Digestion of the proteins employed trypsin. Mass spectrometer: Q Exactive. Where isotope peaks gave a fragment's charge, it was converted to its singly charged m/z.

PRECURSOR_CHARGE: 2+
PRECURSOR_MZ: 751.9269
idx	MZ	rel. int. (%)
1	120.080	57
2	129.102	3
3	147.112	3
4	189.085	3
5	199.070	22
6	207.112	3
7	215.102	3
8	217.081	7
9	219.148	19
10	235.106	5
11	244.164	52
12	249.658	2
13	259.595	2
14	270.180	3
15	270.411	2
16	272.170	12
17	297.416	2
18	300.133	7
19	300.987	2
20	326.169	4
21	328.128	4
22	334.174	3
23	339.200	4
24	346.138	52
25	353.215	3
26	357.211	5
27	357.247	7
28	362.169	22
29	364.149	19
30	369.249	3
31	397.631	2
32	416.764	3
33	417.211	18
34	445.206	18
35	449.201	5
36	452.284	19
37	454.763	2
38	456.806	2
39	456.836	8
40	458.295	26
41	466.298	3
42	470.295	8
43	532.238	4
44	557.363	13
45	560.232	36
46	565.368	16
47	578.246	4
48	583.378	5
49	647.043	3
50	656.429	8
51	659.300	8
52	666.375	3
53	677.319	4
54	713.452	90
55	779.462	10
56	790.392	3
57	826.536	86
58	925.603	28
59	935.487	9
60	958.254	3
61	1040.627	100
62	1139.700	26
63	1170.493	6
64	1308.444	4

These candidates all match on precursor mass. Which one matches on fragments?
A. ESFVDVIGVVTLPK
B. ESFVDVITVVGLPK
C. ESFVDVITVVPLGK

Option A, ESFVDVIGVVTLPK. The b and y ions that match come to 15 for A, 13 for B and 11 for C.

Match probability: 0.99
Peaks accounted for: 120.080 [imm(F)], 129.102 [y1-18], 147.112 [y1], 189.085 [a2], 199.070 [b2-18], 207.112 [int(SF-28)], 215.102 [int(VD)], 217.081 [b2], 235.106 [int(SF)], 244.164 [y2], 270.180 [int(VIG)], 334.174 [int(SFV)], 346.138 [b3-18], 357.211 [int(GVVT)], 357.247 [y3], 362.169 [int(FVD)], 364.149 [b3], 369.249 [int(VIGV)], 445.206 [b4-18], 449.201 [int(SFVD)], 458.295 [y4], 557.363 [y5], 560.232 [b5-18], 578.246 [b5], 656.429 [y6], 659.300 [b6-18], 713.452 [y7], 790.392 [b7], 826.536 [y8], 925.603 [y9], 1040.627 [y10], 1139.700 [y11]